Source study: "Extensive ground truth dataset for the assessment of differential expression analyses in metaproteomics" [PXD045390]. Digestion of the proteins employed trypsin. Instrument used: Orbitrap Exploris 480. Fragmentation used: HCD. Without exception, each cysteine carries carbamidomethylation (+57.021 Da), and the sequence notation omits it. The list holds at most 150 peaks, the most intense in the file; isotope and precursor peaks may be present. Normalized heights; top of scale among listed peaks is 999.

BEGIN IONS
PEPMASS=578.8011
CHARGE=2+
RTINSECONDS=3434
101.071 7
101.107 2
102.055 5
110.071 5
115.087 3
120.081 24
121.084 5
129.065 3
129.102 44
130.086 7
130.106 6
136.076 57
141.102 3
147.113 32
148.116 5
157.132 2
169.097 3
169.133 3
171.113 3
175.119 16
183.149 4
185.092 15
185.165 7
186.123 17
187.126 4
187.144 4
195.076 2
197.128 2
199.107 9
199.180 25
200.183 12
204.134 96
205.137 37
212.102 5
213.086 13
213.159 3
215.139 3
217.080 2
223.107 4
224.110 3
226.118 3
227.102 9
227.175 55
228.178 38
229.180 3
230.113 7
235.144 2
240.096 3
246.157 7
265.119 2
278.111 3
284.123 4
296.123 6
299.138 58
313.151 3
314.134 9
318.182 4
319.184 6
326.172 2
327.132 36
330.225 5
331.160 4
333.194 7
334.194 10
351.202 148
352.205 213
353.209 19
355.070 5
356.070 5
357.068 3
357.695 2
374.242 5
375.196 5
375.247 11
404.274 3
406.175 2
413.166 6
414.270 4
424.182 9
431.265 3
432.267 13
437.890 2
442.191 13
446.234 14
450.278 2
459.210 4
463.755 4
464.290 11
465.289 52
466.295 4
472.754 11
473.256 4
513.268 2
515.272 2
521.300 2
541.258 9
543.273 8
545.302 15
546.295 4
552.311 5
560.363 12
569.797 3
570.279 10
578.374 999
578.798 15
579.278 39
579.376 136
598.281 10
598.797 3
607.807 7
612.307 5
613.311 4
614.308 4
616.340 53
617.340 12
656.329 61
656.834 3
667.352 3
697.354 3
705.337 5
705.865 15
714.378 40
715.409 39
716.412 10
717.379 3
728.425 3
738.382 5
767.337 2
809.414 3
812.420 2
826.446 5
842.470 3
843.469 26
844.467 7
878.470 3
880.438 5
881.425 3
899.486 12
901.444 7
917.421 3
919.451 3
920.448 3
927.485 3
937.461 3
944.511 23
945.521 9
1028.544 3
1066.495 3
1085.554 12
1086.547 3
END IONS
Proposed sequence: DPTQVAVAAER
P(correct): 99%
Modified residues: none; Elemental formula: C48H81N15O18; Monoisotopic mass: 1155.5884 Da; Precursor mass error: -0.7 ppm; Measured neutral mass: 1155.588 Da; Order not fixed by the main ion series: D1-P2, A9-E10
What each peak is:
immonium Q 101.071
immonium E 102.055
y1 175.119
a2 185.092
b2-18 195.076
b2 213.086
b3-18 296.123
b3 314.134
y3 375.196
b4-18 424.182
b4 442.191
y4 446.234
y9-18^2 463.755
y9^2 472.754
y9^2 isotope 473.256
a5 513.268
b5 541.258
y5 545.302
precursor-18^2 569.797
precursor-17^2 570.279
precursor^2 578.798
y6 616.340
y6 isotope 617.340
y7 715.409
y7 isotope 716.412
y8-17 826.446
y8 843.469
y8 isotope 844.467
y9-17 927.485
y9 944.511
y9 isotope 945.521
Further peaks fit a co-eluting peptide: YYVPEGEGKPIEEAR/3 at m/z 579.62, with y2 246.157, b2 327.132, y6 714.378, y7 842.470, y8 899.486, y10 1085.554